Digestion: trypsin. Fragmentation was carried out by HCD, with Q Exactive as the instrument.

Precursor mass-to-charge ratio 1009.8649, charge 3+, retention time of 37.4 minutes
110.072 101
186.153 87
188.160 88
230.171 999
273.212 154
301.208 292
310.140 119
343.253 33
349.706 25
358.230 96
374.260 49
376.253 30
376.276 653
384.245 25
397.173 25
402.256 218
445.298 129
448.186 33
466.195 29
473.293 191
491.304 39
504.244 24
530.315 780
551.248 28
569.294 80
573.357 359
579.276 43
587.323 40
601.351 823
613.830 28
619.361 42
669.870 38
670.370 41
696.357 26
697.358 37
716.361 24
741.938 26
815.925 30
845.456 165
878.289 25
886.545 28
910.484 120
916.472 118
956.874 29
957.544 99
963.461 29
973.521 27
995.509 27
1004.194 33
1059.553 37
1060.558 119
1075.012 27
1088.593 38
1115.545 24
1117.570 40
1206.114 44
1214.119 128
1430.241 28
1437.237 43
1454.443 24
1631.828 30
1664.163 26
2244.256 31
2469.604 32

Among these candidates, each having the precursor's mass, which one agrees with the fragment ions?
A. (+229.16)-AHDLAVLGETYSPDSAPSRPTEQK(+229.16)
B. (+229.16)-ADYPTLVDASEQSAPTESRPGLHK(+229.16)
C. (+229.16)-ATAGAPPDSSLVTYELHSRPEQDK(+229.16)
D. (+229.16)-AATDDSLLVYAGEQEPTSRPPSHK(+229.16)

Candidate C: (+229.16)-ATAGAPPDSSLVTYELHSRPEQDK(+229.16).

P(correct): 0.99
Labelled peaks: 110.07 imm. H, 230.17 whole tag, 273.21 a1, 301.21 b1, 310.14 internal PPD, 374.26 a2, 376.28 y1, 384.25 b2-18, 397.17 internal PPDS, 402.26 b2, 445.30 a3, 473.29 b3, 491.30 y2, 530.32 b4, 573.36 a5, 601.35 b5, 619.36 y3, 669.87 y9^2, 670.37 y9^2 iso1, 815.93 y11^2, 845.46 y5, 910.48 b8, 1004.19 precursor-17^3, 1059.55 y16^2, 1088.59 y7, 1214.12 y19^2